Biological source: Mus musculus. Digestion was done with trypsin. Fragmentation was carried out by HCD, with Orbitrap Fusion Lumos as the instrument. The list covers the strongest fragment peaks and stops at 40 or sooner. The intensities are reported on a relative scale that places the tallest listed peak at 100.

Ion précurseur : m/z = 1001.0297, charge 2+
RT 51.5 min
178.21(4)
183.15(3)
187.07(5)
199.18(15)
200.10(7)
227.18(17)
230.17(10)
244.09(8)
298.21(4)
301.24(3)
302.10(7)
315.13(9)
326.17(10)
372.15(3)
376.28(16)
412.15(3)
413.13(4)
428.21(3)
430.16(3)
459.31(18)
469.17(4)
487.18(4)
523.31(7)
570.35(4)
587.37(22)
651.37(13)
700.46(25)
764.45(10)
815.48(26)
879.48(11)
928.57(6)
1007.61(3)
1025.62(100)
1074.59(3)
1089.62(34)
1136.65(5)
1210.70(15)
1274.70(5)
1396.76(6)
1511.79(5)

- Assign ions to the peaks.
  199.18 (a2), 227.18 (b2), 230.17 (tag ion), 244.09 (internal-GEG), 298.21 (b3), 302.10 (internal-DGE), 315.13 (internal-AQD), 326.17 (internal-PID), 372.15 (internal-AQDG), 376.28 (y1), 428.21 (internal-LAQD), 430.16 (internal-QDGE), 459.31 (y2-CH4SO), 523.31 (y2), 587.37 (y3-CH4SO), 651.37 (y3), 700.46 (y4-CH4SO), 764.45 (y4), 815.48 (y5-CH4SO), 879.48 (y5), 928.57 (y6-CH4SO), 1025.62 (y7-CH4SO), 1089.62 (y7), 1210.70 (y9-CH4SO), 1274.70 (y9), 1396.76 (y11-CH4SO), 1511.79 (y12-CH4SO)

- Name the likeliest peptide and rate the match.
  1. ILAQDGEGQPIDIQM[Oxidation]K[TMT6plex] 99%

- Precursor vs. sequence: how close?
  Theoretical m/z = 1001.0298, thus error = -0.1 ppm.